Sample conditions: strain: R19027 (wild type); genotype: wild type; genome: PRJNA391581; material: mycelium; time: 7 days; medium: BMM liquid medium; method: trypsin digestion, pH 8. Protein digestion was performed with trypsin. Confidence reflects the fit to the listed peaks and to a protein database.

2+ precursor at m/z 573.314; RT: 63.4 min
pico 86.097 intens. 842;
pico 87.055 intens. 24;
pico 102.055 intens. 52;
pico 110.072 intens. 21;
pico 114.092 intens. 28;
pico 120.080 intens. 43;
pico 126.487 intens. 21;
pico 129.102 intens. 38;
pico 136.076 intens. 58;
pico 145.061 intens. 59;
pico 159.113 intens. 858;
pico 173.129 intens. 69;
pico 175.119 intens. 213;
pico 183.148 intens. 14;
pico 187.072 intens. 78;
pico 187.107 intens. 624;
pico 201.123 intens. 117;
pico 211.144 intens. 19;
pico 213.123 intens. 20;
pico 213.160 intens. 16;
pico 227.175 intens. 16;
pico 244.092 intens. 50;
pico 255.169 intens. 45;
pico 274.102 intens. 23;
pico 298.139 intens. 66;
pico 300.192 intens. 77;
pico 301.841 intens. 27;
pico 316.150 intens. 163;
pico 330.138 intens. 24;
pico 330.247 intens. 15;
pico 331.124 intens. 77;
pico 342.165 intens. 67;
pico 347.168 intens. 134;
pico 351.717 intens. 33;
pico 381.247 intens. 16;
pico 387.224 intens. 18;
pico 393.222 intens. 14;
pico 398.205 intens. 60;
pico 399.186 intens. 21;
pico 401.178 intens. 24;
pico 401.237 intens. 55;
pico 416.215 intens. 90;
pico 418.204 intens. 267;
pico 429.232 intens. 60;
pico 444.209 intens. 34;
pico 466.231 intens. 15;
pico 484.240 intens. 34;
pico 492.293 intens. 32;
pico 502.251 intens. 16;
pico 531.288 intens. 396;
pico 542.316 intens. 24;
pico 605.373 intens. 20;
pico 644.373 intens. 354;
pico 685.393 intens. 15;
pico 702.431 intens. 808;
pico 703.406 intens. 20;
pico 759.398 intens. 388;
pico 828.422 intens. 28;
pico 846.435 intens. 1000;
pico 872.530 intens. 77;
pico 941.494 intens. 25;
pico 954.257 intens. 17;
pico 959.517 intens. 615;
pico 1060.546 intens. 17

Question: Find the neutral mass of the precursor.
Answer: First m/z − 1.00728, then × 2: 1144.613 Da.

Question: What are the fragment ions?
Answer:
immonium L/I	86.097
a2	159.113
int(IS-CO)	173.129
y1	175.119
b2	187.107
int(IS)	201.123
int(VI)	213.160
int(IL)	227.175
int(AGD)	244.092
int(ISD-H2O)	298.139
b3	300.192
int(ISD)	316.150
y3-NH3	330.138
y3	347.168
b4	387.224
y4-NH3	401.178
y4	418.204
int(ISDI)	429.232
b5-H2O	484.240
b5	502.251
y5	531.288
y6	644.373
y7	759.398
y8-H2O	828.422
y8	846.435
y9-H2O	941.494
y9	959.517

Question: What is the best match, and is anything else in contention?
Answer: SVISDILAGDR (confident)
Likely also present: SGEGLPLVAFR, 2+, precursor 573.32. Ions: b2 145.061, b3 274.102, b4 331.124, y3 393.222, b5 444.209, y4 492.293, y6 702.431